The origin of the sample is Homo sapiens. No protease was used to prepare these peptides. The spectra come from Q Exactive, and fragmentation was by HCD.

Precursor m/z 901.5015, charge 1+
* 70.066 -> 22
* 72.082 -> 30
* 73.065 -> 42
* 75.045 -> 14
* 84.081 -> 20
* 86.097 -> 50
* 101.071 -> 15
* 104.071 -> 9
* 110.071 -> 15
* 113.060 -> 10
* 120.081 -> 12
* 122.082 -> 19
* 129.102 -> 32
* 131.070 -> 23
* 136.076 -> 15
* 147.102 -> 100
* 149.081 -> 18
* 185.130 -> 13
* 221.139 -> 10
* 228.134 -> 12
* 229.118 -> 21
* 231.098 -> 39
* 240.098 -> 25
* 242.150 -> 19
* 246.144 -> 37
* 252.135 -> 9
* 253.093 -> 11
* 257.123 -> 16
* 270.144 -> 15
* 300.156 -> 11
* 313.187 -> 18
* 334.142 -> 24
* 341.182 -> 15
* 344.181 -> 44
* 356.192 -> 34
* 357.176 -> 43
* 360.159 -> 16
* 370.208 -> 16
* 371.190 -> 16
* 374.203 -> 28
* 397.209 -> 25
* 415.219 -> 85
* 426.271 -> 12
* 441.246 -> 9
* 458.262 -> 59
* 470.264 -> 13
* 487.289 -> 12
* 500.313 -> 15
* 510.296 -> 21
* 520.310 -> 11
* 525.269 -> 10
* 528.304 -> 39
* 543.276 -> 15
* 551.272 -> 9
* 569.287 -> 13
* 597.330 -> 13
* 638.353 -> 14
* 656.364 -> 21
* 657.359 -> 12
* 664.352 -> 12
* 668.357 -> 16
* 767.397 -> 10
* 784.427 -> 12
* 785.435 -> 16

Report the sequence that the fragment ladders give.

A neutral mass of 900.494 Da follows from the precursor at m/z 901.5015 with charge 1+.

y ions read from the C-terminal end; the starting point is water plus a proton (19.018):
y2 246.144: +227.126 = a mass that would fit A + R, or L/I + N, or Q + V
y3 374.203: +128.059 = Q
y4 487.289: +113.086 = L/I
What is left from the last y ion to MH+: 414.21 = residues not identified by this step

b ions: N-terminus first, starting mass one proton (1.007):
b2 231.098: +230.091 = a mass that would fit E + T, or M + V
b3 344.181: +113.083 = L/I
b4 415.219: +71.038 = A
b5 528.304: +113.085 = L/I
b6 656.364: +128.060 = Q
b7 784.427: +128.063 = Q
From the last b ion to the whole peptide (MH+ - H2O): 99.06 = V

Combined: [gap 230.091]LALQQV. These steps give only the mass of each gap. L stands for leucine or isoleucine, which have the same mass.

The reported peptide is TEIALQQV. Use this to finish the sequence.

- TE: calculated 230.090, observed 230.091
Its calculated mass is 900.492 Da, and the precursor gives 900.494.

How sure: 99%
Ion assignments: Imm-V = 72.082, Imm-L/I = 86.097, Imm-Q = 101.071, y2-H2O = 228.134, b2 = 231.098, y2 = 246.144, int(ALQ) = 313.187, b3 = 344.181, y3-H2O = 356.192, int(LQQ) = 370.208, y3 = 374.203, b4-H2O = 397.209, b4 = 415.219, int(IALQ) = 426.271, int(ALQQ) = 441.246, y4-NH3 = 470.264, y4 = 487.289, b5-H2O = 510.296, b5 = 528.304, b6-H2O = 638.353, b6 = 656.364, b7-NH3 = 767.397, b7 = 784.427